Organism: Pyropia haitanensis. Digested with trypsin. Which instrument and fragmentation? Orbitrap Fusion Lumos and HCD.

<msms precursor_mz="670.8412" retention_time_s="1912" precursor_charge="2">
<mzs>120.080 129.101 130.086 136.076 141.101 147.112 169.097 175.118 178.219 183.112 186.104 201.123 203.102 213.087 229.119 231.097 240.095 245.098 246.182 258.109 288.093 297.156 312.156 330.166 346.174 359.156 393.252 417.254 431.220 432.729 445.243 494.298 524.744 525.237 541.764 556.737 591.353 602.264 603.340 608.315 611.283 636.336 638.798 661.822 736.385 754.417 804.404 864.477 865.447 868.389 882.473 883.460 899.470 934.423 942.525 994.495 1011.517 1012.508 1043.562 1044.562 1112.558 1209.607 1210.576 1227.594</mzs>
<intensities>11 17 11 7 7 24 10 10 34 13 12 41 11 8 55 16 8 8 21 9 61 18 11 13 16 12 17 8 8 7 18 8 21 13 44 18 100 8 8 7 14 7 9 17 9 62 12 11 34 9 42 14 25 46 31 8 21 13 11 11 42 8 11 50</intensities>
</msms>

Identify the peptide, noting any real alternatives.
IDTEQYPTFVK
Conf.: confident
Next best: -

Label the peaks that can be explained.
- 147.112: y1
- 246.182: y2
- 393.252: y3
- 494.298: y4
- 591.353: y5
- 754.417: y6
- 882.473: y7
- 1011.517: y8
- 1112.558: y9
- 1227.594: y10
- 229.119: b2
- 330.166: b3
- 129.101: y1-H2O
- 130.086: y1-NH3
- 865.447: y7-NH3
- 432.729: y7-H2O^2
- 994.495: y8-NH3
- 1210.576: y10-NH3
- 312.156: b3-H2O
- 201.123: a2
- 203.102: internal TE-CO
- 213.087: internal TE-H2O
- 231.097: internal TE
- 258.109: internal EQ
- 359.156: internal TEQ
- 445.243: internal PTFV
- 120.080: Imm-F
- 136.076: Imm-Y

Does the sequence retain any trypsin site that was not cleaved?
It has none.

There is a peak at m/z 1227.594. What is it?
Ion: y10. m/z: 1227.594. Corresponds to the last 10 residues (DTEQYPTFVK), charge 1+.